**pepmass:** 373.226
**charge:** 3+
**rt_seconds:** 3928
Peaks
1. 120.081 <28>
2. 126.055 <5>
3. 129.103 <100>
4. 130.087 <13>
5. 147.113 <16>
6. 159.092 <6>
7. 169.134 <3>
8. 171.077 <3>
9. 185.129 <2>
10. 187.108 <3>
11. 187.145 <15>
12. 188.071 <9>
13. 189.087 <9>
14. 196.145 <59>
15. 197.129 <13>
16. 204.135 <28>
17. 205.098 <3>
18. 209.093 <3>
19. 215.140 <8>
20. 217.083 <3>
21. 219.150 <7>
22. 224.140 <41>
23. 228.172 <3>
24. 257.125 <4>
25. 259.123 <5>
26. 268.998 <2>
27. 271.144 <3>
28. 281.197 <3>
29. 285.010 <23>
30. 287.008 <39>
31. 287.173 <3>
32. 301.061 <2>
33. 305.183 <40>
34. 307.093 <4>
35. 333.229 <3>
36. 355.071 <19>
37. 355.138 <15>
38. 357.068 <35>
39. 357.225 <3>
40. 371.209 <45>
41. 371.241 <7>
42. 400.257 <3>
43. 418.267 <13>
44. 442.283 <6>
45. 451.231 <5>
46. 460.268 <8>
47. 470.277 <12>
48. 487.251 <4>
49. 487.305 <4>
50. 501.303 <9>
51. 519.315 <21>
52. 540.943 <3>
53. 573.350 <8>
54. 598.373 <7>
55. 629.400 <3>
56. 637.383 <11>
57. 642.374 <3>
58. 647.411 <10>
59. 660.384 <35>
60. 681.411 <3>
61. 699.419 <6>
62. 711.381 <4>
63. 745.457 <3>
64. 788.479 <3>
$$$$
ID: [Gln->pyro-Glu]-QIFVKTLTGK - secure, 99%
PTMs: cyclisation to pyroglutamate on the N-terminus | Theoretical neutral mass: 1116.6543 Da | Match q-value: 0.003 | Precursor neutral mass: 1116.656 Da | Order not fixed by the main ion series: Q1-V4
Labelled peaks: {"147.113": "y1", "204.135": "y2", "305.183": "y3", "418.267": "y4", "519.315": "y5", "647.411": "y6", "129.103": "y1-H2O", "130.087": "y1-NH3", "187.108": "y2-NH3", "287.173": "y3-H2O", "400.257": "y4-H2O", "501.303": "y5-H2O", "629.400": "y6-H2O", "197.129": "a2", "120.081": "Imm-F"}
Probable co-eluting peptide: SEDKSIRVW [z=3] - y1 205.098, b2 217.083, y3 460.268, y4 573.350, y5 660.384, y6 788.479

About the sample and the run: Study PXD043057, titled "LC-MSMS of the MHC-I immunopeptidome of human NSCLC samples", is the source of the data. Sampled organism(s): Homo sapiens. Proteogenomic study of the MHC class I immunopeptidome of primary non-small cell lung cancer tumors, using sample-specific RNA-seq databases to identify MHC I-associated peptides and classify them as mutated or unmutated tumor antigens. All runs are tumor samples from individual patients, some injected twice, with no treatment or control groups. Conditions of this sample: material: lung tumor tissue; clinical group: non-small cell lung carcinoma; extract: MHC class I immunoprecipitation (W6/32), eluted peptides. No protease step here; the peptides were measured undigested. The instrument was orbitrap.